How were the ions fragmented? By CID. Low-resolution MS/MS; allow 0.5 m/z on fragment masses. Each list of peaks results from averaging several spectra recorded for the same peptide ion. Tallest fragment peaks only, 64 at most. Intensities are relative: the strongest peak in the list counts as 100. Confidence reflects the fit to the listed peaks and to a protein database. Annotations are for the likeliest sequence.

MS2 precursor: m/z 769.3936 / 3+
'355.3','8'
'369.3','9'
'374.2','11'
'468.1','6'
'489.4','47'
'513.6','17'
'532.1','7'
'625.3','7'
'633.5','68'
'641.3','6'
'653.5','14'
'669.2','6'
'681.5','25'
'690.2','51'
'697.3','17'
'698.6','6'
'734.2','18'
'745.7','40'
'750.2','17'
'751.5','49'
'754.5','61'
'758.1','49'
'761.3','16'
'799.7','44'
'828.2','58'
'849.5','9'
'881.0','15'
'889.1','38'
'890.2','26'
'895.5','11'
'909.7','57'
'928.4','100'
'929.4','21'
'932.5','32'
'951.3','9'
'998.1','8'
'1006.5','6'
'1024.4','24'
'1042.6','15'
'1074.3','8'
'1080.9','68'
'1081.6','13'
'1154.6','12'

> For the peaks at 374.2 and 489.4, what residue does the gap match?
The gap is 115.2, which matches aspartate (D), residue mass 115.0.

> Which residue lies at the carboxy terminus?
It is lysine (K).

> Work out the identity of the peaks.
374.2 (y3 +NLK), 489.4 (y4 +D), 799.7 (y6 +FY), 928.4 (y7 +E), 1154.6 (y9 +LL), 698.6 (y11 2+ +IQ), 889.1 (y15 2+), 932.5 (y16 2+ +S), 633.5 (b12 2+), 690.2 (b13 2+ +L), 754.5 (b14 2+ +E), 828.2 (b15 2+ +F), 909.7 (b16 2+ +Y), 1080.9 (b19 2+ +DNL), 1006.5 (b10-H2O), 745.7 (b14-H2O 2+), 1024.4 (b10 or b18 2+), 929.4 (y7 M+1)

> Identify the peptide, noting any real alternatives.
GQEQSPGNIIQLLEFYDNLK, probability 0.99

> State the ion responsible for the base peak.
At m/z 928.4 the ion is y7, which denotes the last 7 residues (EFYDNLK), charge 1+.

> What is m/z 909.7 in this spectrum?
m/z 909.7, ion b16 2+, the first 16 residues (GQEQSPGNIIQLLEFY), charge 2+.

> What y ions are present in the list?
y3, y4, y6, y7, y9, y11, y15 and y16.

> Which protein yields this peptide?
E3 ubiquitin-protein ligase ptr1 (ptr1, O13834), residues 2725 to 2744.